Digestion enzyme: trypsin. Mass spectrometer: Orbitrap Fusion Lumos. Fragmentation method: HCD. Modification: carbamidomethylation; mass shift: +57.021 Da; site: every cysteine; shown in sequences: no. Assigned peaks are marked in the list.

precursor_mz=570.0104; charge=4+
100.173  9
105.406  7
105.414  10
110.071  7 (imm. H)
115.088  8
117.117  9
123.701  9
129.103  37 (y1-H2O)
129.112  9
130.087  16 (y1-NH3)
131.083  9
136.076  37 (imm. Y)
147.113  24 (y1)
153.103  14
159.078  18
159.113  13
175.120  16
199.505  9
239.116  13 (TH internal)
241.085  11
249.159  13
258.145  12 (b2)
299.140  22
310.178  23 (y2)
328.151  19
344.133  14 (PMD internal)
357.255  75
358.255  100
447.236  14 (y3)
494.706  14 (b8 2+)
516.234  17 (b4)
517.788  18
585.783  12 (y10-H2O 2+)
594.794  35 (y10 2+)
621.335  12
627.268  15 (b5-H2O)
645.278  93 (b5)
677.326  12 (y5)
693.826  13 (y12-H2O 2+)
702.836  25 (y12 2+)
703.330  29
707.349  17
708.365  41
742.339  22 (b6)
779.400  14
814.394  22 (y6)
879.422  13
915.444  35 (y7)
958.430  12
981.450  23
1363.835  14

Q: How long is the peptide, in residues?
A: 19 residues.

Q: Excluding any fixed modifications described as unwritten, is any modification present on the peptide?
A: The answer is no.

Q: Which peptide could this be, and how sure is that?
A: KEEEEPMDTSSVTHTEHYK, 0.99

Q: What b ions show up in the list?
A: b2, b4, b5, b6 and b8.

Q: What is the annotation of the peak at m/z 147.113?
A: You are looking at y1 at m/z 147.113, which corresponds to the last residue (K), charge 1+.

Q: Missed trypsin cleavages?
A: Missed cleavages: 1; C-terminal to K1.